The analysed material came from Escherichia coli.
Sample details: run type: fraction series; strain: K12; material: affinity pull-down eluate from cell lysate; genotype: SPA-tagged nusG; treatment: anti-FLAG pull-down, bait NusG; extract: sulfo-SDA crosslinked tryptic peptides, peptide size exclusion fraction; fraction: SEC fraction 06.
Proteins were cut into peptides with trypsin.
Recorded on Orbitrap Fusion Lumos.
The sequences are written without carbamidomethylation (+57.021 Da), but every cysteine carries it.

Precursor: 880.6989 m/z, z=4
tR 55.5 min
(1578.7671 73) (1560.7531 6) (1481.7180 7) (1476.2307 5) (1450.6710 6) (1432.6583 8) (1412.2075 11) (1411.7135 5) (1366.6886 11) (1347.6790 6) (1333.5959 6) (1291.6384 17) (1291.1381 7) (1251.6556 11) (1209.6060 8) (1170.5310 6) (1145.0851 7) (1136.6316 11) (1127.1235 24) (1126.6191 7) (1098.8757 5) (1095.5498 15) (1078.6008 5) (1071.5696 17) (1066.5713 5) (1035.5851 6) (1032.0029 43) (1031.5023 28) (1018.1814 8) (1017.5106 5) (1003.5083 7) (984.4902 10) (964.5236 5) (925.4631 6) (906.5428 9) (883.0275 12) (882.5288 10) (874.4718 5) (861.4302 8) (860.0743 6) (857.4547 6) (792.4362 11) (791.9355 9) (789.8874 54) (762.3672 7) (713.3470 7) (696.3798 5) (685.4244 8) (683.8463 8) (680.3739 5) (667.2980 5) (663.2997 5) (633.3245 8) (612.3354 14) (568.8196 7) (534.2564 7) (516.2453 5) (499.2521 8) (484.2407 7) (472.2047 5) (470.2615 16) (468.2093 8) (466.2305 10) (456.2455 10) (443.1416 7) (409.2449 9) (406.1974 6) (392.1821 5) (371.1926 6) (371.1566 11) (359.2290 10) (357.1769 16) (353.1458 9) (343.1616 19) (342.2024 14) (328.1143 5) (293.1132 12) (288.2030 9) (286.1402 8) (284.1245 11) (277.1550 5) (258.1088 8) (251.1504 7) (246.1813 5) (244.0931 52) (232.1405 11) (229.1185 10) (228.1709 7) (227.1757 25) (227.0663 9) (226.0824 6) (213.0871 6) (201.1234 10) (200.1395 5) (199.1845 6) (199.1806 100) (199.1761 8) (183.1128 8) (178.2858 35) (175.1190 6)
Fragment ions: 246.18 y2 +VK, 409.24 y3 +Y, 680.37 y5 +RD, 906.54 y7 +LL, 1035.59 y8 +E, 1136.63 y9 +T, 568.82 y9²⁺, 1251.66 y10 +D, 1366.69 y11 +D, 683.85 y11²⁺, 1481.72 y12 +D, 1578.77 y13 +P, 789.89 y13²⁺, 925.46 y16²⁺ +ASI, 1031.50 y18²⁺ +PD, 1095.55 y19²⁺ +K, 1145.09 y20²⁺ +V, 1209.61 y21²⁺ +E, 1291.14 y22²⁺ +Y, 1347.68 y23²⁺ +L, 1411.71 y25²⁺ +GA, 1476.23 y26²⁺ +E, 984.49 y26³⁺, 1017.51 y27³⁺ +V, 227.18 b2 +LI, 342.20 b3 +D, 470.26 b4 +Q, 228.17 y2-H2O, 1560.75 y13-H2O, 1412.21 b26-NH3²⁺, 199.18 a2, 183.11 int SI-H2O, 201.12 int SI, 213.09 int PD, 229.12 int ID, 244.09 int DQ, 258.11 int EGA, 277.16 int LY, 284.12 int PDA, 286.14 int VEG, 293.11 int YE, 328.11 int PDD, 343.16 int DQV, 357.18 int IDQ, 371.16 int PDAS, 371.19 int EGAL, 392.18 int YEV, 406.20 int LYE, 443.14 int PDDD, 456.25 int IDQV, 472.20 int DQVE, 484.24 int PDASI, 1032.00 y18²⁺ isotope, 1291.64 y22²⁺ isotope
Interpretation: LIDQVEGALYEVKPDASIPDDDTELLRDYVK, firm
Modified residues: none; Theoretical neutral mass: 3518.7668 Da; Explained intensity: 67%; Cleavages seen: 22 of 30; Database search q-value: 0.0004; Order not fixed by the main ion series: G7-A8, P14-D15, A16-I18, R27-D28, V30-K31